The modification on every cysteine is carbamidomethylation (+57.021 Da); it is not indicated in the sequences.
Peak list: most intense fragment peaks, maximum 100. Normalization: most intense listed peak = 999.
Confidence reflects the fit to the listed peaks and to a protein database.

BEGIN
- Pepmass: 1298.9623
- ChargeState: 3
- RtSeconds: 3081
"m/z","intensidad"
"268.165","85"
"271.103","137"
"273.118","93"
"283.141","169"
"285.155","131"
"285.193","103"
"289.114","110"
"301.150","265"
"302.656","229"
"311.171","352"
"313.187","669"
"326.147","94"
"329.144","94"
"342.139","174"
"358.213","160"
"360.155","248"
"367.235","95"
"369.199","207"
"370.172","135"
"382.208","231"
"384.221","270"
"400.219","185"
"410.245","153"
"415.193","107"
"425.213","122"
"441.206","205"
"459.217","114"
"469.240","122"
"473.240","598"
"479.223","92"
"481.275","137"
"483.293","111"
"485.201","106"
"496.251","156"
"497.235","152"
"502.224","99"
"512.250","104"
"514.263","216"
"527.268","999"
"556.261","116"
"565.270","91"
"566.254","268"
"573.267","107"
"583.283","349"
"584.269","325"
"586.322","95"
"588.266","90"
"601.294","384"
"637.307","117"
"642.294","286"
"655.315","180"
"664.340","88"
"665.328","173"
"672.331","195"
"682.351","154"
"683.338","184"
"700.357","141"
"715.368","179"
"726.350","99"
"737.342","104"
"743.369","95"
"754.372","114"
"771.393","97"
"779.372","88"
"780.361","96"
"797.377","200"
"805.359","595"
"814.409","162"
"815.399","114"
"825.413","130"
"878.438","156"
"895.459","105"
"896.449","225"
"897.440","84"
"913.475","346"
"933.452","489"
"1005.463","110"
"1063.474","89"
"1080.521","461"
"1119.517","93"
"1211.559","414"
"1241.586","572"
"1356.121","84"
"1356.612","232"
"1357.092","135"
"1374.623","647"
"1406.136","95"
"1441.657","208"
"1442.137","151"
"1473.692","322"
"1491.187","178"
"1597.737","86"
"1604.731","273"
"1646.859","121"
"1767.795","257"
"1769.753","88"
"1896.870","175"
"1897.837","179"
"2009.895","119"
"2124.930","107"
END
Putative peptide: AAVASNSVNVVAVN(+0.98)DPFIDLEYMVYMFKYDSAHGR via the M+1 peak
Reliability: 0.90
Alternative assignments: none
Mods: deamidation on N14
Molecular formula: C175H261N43O54S2
Matched intensity: 68%
Observed mass: 3893.865 Da (M+1 peak)
Matched peaks:
ion	m/z
y3+	369.199
y5+	527.268
y6+	642.294
y7+	805.359
y8+	933.452
y9+	1080.521
y10+	1211.559
y11+	1374.623
y12+	1473.692
y12++	737.342
y13+	1604.731
y14+	1767.795
y16++	1005.463
y17+	2124.930
y18++	1119.517
y20++	1241.586
y22++	1356.612
y23++	1406.136
y24++	1441.657
y25++	1491.187
y27++	1597.737
b4+	313.187
b5+	400.219
b6+	514.263
b7+	601.294
b8+	700.357
b9+	814.409
b10+	913.475
b5-H2O+	382.208
b6-H2O+	496.251
b6-NH3+	497.235
b7-H2O+	583.283
b7-NH3+	584.269
b8-H2O+	682.351
b8-NH3+	683.338
b9-NH3+	797.377
b10-H2O+	895.459
b10-NH3+	896.449
a4+	285.193
int(SNS-H2O)	271.103
int(ASN)	273.118
int(NSV-H2O)	283.141
int(SNS)	289.114
int(NSV)	301.150
int(PFI)	358.213
int(DPF)	360.155
int(NVVA)	384.221
int(NSVN)	415.193
int(DPFI)	473.240
int(PFIDL)	586.322
int(PFIDLE)	715.368

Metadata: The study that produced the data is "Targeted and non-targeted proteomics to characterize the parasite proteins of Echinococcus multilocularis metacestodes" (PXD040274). The sample was prepared from Echinococcus multilocularis. The sample: material: metacestode vesicle tissue; method: nanoLC C18, Q Exactive, data-dependent label-free. The digest was prepared with trypsin. Fragmentation technique: HCD.